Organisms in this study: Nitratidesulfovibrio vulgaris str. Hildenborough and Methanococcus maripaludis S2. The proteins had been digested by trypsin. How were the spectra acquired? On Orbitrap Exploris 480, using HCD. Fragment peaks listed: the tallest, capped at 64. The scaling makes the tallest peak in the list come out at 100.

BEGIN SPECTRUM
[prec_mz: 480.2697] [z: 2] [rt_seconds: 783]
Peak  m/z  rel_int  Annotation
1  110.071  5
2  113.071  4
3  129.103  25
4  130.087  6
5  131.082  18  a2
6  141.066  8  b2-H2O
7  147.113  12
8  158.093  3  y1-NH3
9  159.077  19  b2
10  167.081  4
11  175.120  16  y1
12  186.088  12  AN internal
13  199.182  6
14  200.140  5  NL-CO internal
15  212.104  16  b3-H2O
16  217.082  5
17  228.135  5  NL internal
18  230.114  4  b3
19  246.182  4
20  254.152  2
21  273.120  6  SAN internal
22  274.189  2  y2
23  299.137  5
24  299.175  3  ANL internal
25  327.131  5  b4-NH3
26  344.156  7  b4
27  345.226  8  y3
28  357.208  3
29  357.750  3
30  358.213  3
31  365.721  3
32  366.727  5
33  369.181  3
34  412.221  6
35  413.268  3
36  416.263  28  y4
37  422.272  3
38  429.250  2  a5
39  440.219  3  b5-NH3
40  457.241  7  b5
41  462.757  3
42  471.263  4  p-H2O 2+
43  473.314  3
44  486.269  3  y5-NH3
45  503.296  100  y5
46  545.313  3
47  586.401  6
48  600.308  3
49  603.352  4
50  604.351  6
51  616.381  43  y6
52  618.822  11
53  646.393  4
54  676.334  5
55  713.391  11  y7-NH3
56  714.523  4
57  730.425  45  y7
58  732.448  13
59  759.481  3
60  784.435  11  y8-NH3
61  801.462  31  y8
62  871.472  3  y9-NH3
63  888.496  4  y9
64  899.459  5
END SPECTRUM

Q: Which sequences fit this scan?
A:
1. ASANLSAAVR (very strong)

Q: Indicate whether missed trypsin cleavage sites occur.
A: Count: 0.

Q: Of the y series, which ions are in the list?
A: y1, y2, y3, y4, y5, y6, y7, y8 and y9.